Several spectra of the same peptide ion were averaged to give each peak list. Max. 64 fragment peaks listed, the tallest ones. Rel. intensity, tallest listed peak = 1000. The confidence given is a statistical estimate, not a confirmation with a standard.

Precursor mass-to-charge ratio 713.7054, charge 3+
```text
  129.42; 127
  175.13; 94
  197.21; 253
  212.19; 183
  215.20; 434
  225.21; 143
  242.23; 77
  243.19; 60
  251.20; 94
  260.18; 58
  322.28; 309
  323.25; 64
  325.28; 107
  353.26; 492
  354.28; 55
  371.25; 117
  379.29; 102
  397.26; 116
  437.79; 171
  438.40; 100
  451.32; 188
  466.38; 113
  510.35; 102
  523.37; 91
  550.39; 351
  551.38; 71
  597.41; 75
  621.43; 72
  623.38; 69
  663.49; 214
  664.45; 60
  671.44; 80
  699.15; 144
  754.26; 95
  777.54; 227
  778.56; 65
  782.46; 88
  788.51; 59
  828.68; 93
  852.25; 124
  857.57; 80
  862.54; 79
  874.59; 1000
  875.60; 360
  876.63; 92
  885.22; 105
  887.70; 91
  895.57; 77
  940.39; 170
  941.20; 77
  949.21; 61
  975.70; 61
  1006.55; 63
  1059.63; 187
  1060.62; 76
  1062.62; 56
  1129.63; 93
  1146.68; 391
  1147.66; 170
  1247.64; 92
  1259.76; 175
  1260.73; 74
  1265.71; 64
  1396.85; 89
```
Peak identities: 175.13 [y1], 215.20 [a2], 225.21 [b2-18], 322.28 [y2], 353.26 [b3-18], 371.25 [b3], 437.79 [y7^2], 451.32 [y3], 466.38 [b4-18 or y12^3], 550.39 [y4], 551.38 [y4+i], 597.41 [b5-18], 621.43 [y11-18^2], 663.49 [y5], 664.45 [y5+i], 699.15 [y12^2], 777.54 [y6], 778.56 [y6+i], 828.68 [y14^2], 857.57 [y7-17], 862.54 [b7-18], 874.59 [y7], 875.60 [y7+i], 885.22 [y15^2], 949.21 [y16^2], 975.70 [b8-18], 1059.63 [y9], 1060.62 [y9+i], 1062.62 [b9-18], 1129.63 [y10-17], 1146.68 [y10], 1147.66 [y10+i], 1259.76 [y11], 1260.73 [y11+i], 1265.71 [b11], 1396.85 [y12]
ID: EIQIMQHLSGQPNIVEFR [99%]
Mods: none | From protein: Calcium-dependent protein kinase 2 (CPK2, P49101) | Protein positions: 113-130 | Stretches of unproven order: E1-I2, M5-Q6, G10-Q11

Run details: Origin (species): Zea mays. Precursors were fragmented using HCD. Fragments were measured at unit resolution, so match them within 0.5 m/z.